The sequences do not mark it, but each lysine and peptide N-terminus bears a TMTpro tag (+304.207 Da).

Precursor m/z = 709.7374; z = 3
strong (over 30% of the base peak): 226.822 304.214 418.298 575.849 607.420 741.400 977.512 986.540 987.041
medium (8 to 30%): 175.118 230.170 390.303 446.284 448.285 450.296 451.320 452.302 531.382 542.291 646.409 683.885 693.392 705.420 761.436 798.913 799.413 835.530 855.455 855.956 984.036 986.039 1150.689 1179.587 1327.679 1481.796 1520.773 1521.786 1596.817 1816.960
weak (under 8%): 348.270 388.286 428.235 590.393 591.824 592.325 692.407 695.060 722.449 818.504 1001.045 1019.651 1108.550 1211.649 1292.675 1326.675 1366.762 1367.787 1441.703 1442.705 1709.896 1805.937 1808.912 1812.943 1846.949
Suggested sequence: LLN[+0.9840]DTDMAIIDKR [99%]
Formula: C80[13C]14H161N19[15N]4O29S
Calculated mass: 2126.1902 Da
Mass error: +0.1 ppm
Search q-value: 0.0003
Observed mass: 2126.190 Da
Peak assignments: y2++ (304.214); b1 (418.298); y2 (607.420); y7++ (575.849); b6 (977.512); y10++ (741.400); b2 (531.382); y12++ isotope (855.956); b3 (646.409); y11++ isotope (799.413); y12++ (855.455); b4 (761.436); y9++ (683.885); y11 (1596.817); a1 (390.303); y11++ (798.913); b8 (1179.587); b11 isotope (1521.786); y1 (175.118); b11 (1520.773); y3-NH3 (705.420); y4 (835.530); y7 (1150.689); y10 (1481.796); y12 (1709.896); y3 (722.449); y6 (1019.651); y4-NH3 (818.504); b7 (1108.550); y2-NH3 (590.393); b9 (1292.675); y9 (1366.762)

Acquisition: The digestion used trypsin. Spectra from Orbitrap Fusion Lumos.